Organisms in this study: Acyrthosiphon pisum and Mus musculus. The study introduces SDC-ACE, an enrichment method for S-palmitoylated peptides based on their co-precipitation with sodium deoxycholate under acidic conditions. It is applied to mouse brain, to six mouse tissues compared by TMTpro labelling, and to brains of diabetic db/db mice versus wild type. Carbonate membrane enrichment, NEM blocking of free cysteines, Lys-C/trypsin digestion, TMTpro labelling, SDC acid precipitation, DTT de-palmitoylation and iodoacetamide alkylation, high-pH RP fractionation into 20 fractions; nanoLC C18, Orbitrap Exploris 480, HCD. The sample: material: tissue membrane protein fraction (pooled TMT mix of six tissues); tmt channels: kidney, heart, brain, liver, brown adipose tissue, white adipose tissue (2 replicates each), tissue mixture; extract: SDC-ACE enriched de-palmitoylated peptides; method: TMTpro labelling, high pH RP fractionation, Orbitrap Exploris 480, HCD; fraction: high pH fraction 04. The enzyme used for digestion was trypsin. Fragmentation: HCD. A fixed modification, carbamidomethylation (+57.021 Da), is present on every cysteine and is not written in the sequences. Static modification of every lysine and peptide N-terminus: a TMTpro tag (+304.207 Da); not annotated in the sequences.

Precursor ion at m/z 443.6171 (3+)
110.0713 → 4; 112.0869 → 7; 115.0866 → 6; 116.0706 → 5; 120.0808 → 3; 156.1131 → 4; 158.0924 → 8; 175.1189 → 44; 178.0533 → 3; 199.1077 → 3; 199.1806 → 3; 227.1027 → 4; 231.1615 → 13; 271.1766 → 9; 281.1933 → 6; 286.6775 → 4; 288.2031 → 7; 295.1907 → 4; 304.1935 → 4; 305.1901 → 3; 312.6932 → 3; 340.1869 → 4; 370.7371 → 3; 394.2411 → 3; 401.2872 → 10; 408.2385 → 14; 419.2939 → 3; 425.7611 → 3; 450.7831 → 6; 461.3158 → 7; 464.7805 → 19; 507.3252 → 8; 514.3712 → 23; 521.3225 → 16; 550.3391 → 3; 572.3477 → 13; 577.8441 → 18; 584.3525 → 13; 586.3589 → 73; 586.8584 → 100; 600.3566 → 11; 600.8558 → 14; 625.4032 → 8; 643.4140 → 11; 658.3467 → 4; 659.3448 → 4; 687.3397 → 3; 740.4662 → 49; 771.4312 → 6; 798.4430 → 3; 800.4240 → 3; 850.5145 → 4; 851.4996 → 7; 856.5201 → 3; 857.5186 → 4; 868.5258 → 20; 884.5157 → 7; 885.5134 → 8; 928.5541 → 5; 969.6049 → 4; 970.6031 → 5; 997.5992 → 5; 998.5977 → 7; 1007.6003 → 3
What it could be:
- RQPELILR (prob. 99%)
PTMs: only the fixed ones; Chemical formula: C53[13C]7H106N16[15N]2O15; Matched intensity: 47%; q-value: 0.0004; Taxon: Mus musculus; Observed mass: 1327.829 Da
What each peak is:
110.0713 → 4 = ?; 112.0869 → 7 = imm(R-NH3); 115.0866 → 6 = ?; 116.0706 → 5 = ?; 120.0808 → 3 = ?; 156.1131 → 4 = ?; 158.0924 → 8 = y1-NH3; 175.1189 → 44 = y1; 178.0533 → 3 = ?; 199.1077 → 3 = internal PE-CO; 199.1806 → 3 = ?; 227.1027 → 4 = internal PE; 231.1615 → 13 = b1(2+); 271.1766 → 9 = y2-NH3; 281.1933 → 6 = ?; 286.6775 → 4 = b2-NH3(2+); 288.2031 → 7 = y2; 295.1907 → 4 = b2(2+); 304.1935 → 4 = ?; 305.1901 → 3 = ?; 312.6932 → 3 = ?; 340.1869 → 4 = internal PEL; 370.7371 → 3 = y6(2+); 394.2411 → 3 = ?; 401.2872 → 10 = y3; 408.2385 → 14 = b4(2+); 419.2939 → 3 = ?; 425.7611 → 3 = y7-H2O(2+); 450.7831 → 6 = ?; 461.3158 → 7 = b1; 464.7805 → 19 = b5(2+); 507.3252 → 8 = ?; 514.3712 → 23 = y4; 521.3225 → 16 = b6(2+); 550.3391 → 3 = ?; 572.3477 → 13 = b2-NH3; 577.8441 → 18 = ?; 584.3525 → 13 = ?; 586.3589 → 73 = ?; 586.8584 → 100 = ?; 600.3566 → 11 = ?; 600.8558 → 14 = ?; 625.4032 → 8 = y5-H2O; 643.4140 → 11 = y5; 658.3467 → 4 = ?; 659.3448 → 4 = ?; 687.3397 → 3 = ?; 740.4662 → 49 = y6; 771.4312 → 6 = ?; 798.4430 → 3 = b4-NH3; 800.4240 → 3 = ?; 850.5145 → 4 = y7-H2O; 851.4996 → 7 = y7-NH3; 856.5201 → 3 = ?; 857.5186 → 4 = ?; 868.5258 → 20 = y7; 884.5157 → 7 = ?; 885.5134 → 8 = ?; 928.5541 → 5 = b5; 969.6049 → 4 = ?; 970.6031 → 5 = ?; 997.5992 → 5 = ?; 998.5977 → 7 = ?; 1007.6003 → 3 = ?